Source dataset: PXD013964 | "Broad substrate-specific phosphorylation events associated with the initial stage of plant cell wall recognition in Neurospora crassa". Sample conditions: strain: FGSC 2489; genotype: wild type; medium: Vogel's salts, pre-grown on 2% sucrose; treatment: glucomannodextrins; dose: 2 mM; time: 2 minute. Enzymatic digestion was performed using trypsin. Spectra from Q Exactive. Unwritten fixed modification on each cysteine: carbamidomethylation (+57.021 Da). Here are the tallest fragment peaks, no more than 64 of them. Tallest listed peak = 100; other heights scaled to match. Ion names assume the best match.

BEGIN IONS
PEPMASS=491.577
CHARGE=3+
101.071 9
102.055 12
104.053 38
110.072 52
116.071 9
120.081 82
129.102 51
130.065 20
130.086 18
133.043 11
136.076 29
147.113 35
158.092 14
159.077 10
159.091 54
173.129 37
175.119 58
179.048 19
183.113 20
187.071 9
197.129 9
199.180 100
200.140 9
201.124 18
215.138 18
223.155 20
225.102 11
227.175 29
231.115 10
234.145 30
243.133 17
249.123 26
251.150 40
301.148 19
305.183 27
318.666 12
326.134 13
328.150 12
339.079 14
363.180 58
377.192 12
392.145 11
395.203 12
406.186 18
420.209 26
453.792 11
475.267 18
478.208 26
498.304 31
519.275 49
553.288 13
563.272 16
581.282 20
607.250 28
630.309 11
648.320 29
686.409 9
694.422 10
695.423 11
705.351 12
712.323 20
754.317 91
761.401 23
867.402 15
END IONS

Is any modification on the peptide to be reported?
None to report.

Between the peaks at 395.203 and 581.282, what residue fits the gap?
The separation is 186.079, consistent with tryptophan (W) at residue mass 186.079.

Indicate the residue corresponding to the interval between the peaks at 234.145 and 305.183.
Delta = 71.038; match: alanine (A) (residue mass 71.037).

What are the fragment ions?
147.11 is y1 +K, 234.15 is y2 +S, 305.18 is y3 +A, 420.21 is y4 +D, 519.28 is y5 +V, 648.32 is y6 +E, 761.40 is y7 +L, 251.15 is b2 +HL, 395.20 is b4 +GS, 581.28 is b5 +W, 712.32 is b6 +M, 129.10 is y1-H2O, 130.09 is y1-NH3, 630.31 is y6-H2O, 377.19 is b4-H2O, 563.27 is b5-H2O, 223.16 is a2, 553.29 is a5, 102.06 is immonium E, 104.05 is immonium M, 110.07 is immonium H, 159.09 is immonium W

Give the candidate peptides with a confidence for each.
HLGSWMLEVDASK, probability 0.99

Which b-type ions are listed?
b2, b4, b5 and b6.

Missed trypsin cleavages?
Missed sites: 0.

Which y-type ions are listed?
y1, y2, y3, y4, y5, y6 and y7.

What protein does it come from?
Glycogen debranching enzyme (NCU00743, Q7SED5), residues 830 to 842.